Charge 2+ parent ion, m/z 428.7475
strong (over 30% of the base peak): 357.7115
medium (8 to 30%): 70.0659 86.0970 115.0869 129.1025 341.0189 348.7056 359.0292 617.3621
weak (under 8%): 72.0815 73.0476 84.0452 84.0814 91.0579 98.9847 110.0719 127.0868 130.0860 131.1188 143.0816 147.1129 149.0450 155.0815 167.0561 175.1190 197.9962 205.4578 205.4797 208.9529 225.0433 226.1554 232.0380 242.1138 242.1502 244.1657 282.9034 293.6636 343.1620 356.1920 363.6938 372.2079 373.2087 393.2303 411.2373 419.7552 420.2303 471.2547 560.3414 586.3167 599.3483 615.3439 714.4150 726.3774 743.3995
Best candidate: AAPGSTKPK [near certain]
PTMs: none
Formula: C37H65N11O12
Bonds covered: 6 of 8
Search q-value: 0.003
Protein match: Splicing factor, arginine/serine-rich 19 (SCAF1, Q9H7N4)
Organism: Homo sapiens
Precursor neutral mass: 855.480 Da
Order taken from the database: S5-K7
Matched peaks: y7²⁺ = 357.7115, imm(P) = 70.0659, y7-H2O²⁺ = 348.7056, y1-H2O = 129.1025, y6 = 617.3621, a2 = 115.0869, b2 = 143.0816, y7 = 714.4150, imm(K-NH3) = 84.0814, y1 = 147.1129, y5 = 560.3414, PG internal = 155.0815, y2 = 244.1657, PGSTK internal = 471.2547, y6-H2O = 599.3483, y2-H2O = 226.1554, parent-NH3²⁺ = 420.2303, y8²⁺ = 393.2303, y1-NH3 = 130.0860, PG-CO internal = 127.0868, PGST internal = 343.1620, PGS internal = 242.1138

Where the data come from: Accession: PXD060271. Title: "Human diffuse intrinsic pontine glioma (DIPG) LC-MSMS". Organism(s): Homo sapiens. The proteins were cleaved with trypsin. Recorded with HCD fragmentation (instrument: Q Exactive HF).